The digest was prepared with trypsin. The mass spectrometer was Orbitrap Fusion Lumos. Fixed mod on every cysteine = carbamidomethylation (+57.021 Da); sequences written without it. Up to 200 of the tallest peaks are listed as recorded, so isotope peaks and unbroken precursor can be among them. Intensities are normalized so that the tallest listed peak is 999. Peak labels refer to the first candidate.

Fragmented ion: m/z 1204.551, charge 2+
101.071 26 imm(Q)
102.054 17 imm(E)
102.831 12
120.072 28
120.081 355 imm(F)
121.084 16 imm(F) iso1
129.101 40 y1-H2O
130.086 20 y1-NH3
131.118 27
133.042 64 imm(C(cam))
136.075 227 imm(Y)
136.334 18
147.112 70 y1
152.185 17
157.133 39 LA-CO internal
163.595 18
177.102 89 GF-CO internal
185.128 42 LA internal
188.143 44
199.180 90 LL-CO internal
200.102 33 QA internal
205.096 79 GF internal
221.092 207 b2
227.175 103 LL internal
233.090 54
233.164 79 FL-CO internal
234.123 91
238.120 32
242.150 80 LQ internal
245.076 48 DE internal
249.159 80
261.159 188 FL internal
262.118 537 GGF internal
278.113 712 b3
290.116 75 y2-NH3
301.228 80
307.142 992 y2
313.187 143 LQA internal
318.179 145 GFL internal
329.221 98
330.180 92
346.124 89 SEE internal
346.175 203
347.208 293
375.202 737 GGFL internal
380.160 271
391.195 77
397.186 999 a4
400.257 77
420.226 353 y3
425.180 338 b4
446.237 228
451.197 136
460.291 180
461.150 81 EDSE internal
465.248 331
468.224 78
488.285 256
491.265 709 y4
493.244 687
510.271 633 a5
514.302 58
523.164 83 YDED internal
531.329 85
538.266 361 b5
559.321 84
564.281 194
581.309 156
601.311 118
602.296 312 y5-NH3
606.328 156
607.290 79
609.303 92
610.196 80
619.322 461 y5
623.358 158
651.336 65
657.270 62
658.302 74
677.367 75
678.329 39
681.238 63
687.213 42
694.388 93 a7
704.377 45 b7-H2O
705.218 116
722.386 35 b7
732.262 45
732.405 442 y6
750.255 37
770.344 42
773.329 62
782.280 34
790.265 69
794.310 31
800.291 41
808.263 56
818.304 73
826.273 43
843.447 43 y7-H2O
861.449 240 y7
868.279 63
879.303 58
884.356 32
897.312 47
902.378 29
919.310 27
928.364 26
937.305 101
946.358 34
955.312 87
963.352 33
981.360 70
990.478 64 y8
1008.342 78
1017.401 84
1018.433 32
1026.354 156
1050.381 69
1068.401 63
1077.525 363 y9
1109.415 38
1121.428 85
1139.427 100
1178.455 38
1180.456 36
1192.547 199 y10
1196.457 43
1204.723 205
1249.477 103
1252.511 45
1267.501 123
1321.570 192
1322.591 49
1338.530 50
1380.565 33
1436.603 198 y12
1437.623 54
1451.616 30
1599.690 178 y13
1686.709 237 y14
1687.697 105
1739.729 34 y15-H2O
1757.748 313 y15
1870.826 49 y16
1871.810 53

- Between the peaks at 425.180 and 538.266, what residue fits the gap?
  The gap comes to 113.086. The residue that fits is leucine or isoleucine (L/I), residue mass 113.084.

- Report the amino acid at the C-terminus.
  K (lysine).

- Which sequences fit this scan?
  YGGFLLASYDEDSEELQAICK [0.99]

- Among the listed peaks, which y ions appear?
  y1, y2, y3, y4, y5, y6, y7, y8, y9, y10, y12, y13, y14, y15 and y16.

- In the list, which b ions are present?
  b2, b3, b4, b5 and b7.